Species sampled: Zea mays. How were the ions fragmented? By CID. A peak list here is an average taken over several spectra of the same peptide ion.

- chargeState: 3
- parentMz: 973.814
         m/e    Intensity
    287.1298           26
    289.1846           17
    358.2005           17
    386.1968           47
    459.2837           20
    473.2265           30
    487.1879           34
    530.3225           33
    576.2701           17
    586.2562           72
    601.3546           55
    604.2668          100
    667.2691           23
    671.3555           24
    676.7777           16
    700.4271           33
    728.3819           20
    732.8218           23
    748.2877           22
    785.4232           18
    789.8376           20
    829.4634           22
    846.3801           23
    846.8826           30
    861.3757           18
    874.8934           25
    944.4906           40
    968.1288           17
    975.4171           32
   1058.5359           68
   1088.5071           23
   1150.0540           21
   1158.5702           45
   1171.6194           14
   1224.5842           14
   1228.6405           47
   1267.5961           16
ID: SGAAVSMPGM[+15.9949]MDTVLNLGLNDEVAAGLAAK [toss-up, 55%] / SGAAVSMPGMM[+15.9949]DTVLNLGLNDQ[+0.9840]VAAGLAAK [long shot, 20%] / SGAAVSMPGM[+15.9949]MDTVLNLGLNDQ[+0.9840]VAAGLAAK [long shot, 15%]
Explained peaks (best match): 289.1846 [y(3)]; 459.2837 [y(5)]; 530.3225 [y(6)]; 601.3546 [y(7)]; 700.4271 [y(8)]; 829.4634 [y(9)]; 944.4906 [y(10)]; 1058.5359 [y(11)]; 1171.6194 [y(12)]; 1228.6405 [y(13)]; 671.3555 [y(14)(2+)]; 728.3819 [y(15)(2+)]; 1158.5702 [y(23)(2+)]; 1267.5961 [y(25)(2+)]; 287.1298 [b(4)]; 386.1968 [b(5)]; 473.2265 [b(6)]; 604.2668 [b(7)]; 1150.0540 [y(23)-NH3(2+)]; 586.2562 [b(7)-H2O]; 358.2005 [a(5)]; 576.2701 [a(7)]; 968.1288 [precursor-NH3(3+)]